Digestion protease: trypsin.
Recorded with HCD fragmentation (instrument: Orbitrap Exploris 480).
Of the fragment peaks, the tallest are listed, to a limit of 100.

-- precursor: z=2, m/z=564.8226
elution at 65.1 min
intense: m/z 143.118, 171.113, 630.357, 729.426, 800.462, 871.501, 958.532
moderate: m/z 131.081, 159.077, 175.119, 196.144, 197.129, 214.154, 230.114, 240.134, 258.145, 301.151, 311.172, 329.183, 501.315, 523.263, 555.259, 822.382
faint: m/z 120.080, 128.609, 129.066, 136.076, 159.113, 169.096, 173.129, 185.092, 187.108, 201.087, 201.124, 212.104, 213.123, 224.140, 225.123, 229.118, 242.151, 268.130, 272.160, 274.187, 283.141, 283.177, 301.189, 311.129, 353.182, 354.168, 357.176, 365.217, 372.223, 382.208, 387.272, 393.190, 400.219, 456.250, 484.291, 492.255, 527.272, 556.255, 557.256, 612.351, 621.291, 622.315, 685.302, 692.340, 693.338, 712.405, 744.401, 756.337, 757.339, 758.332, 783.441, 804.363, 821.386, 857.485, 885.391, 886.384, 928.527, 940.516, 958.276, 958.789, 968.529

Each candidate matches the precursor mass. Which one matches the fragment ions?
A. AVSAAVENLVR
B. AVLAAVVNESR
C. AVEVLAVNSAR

A. For the b and y ions, the match counts are 14 for A, 3 for B and 3 for C.

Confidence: confident
Explained peaks:
ion	m/z
int SA-CO	131.081
a2	143.118
int SA	159.077
int VS-CO	159.113
int VS-H2O	169.096
b2	171.113
y1	175.119
int VS	187.108
int VE-CO	201.124
int SAA-H2O	212.104
int VE	229.118
int SAA	230.114
b3-H2O	240.134
int AAV	242.151
b3	258.145
y2	274.187
a4	301.189
b4-H2O	311.172
b4	329.183
int ENL	357.176
y6++	365.217
a5	372.223
b5-H2O	382.208
y3	387.272
b5	400.219
y4-NH3	484.291
y4	501.315
y5-H2O	612.351
y5	630.357
y6-NH3	712.405
y6	729.426
y7-NH3	783.441
y7	800.462
y8	871.501
y9-H2O	940.516
y9	958.532